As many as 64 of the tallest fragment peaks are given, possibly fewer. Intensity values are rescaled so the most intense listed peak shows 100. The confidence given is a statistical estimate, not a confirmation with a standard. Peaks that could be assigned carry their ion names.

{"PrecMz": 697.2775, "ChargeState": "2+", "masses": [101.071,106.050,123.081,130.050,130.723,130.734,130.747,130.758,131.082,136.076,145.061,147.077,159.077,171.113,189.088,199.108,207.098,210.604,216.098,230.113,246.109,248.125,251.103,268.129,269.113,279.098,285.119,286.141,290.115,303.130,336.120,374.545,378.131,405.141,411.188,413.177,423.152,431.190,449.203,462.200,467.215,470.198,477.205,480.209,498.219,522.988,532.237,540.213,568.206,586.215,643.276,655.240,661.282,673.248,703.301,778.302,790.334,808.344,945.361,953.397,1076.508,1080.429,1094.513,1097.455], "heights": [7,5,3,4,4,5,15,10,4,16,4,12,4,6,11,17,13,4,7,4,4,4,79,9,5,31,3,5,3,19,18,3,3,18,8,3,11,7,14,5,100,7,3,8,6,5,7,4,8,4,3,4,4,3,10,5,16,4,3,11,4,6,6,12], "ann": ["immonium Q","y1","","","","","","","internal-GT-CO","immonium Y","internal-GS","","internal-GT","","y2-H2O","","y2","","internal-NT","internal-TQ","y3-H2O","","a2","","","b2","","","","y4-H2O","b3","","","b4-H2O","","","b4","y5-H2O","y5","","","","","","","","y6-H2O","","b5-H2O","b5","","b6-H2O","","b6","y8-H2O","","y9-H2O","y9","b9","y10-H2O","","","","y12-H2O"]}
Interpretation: DYGSYSGNTQGGTS
Estimated probability: 99%
PTMs: none | Theoretical neutral mass: 1392.5430 Da | Precursor mass error: -1.8 ppm | Explained intensity: 55% | Order not shown by the fragments: D1-Y2, G7-T9, Q10-G12

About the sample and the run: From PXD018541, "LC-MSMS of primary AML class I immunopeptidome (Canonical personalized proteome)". The analysed material came from Homo sapiens. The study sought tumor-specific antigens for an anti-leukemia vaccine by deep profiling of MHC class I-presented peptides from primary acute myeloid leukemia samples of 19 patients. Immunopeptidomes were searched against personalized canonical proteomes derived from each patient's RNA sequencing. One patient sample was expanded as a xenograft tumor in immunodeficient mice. Sample details: material: xenograft tumor from NSG mouse; clinical group: acute myeloid leukemia; extract: MHC class I peptides. No protease was added before measurement. The mass spectrometer was Q Exactive HF.